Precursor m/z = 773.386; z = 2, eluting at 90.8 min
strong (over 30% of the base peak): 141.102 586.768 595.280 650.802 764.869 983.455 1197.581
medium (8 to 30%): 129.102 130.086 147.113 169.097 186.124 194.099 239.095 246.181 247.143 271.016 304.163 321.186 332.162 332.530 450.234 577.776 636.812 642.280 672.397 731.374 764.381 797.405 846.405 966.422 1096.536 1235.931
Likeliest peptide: [+57.0215]-KYTIHDENNQVK
Conf.: 0.80
Competing matches: K[+57.0215]YTIHDENNQVK (0.10)
The peaks do not settle the modification site.
Protein match: Small ribosomal subunit protein uS17 (rpsQ, P66449); Species: Helicobacter pylori; Precursor neutral mass: 1544.757 Da
Fragment annotation, taking the likeliest candidate: y1 (147.113) | y2 (246.181) | y6 (731.374) | y7 (846.405) | y8 (983.455) | y9 (1096.536) | y10 (1197.581) | b1 (186.124) | b3 (450.234) | b9 2+ (586.768) | b10 2+ (650.802) | y1-H2O (129.102) | y1-NH3 (130.086) | y8-NH3 (966.422) | b2-NH3 (332.162) | b6-H2O (797.405) | b10-NH3 2+ (642.280) | prec-H2O 2+ (764.381) | prec-NH3 2+ (764.869)

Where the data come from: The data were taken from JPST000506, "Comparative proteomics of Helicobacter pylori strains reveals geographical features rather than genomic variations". The sample: organism: Helicobacter pylori. The peptides result from digestion with trypsin.